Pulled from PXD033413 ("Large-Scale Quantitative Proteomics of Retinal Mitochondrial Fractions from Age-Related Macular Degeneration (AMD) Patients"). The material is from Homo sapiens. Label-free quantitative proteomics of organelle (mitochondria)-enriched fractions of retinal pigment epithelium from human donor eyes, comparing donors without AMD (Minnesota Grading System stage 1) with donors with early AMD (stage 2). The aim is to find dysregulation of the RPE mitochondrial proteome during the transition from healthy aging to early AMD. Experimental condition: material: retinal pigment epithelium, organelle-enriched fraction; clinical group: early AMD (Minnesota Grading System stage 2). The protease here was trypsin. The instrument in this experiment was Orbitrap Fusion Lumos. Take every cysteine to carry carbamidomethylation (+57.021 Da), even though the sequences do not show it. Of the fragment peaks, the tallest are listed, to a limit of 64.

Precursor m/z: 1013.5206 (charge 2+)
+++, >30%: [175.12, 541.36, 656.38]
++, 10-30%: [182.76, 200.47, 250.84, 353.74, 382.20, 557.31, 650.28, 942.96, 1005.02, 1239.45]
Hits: {"ALLQMVEAAGAAEDDPLRR": "60%", "something unlisted": "40%"}
Fragment annotation: 175.12 y1, 541.36 y4, 557.31 b5, 656.38 b6, 1005.02 p-NH3²⁺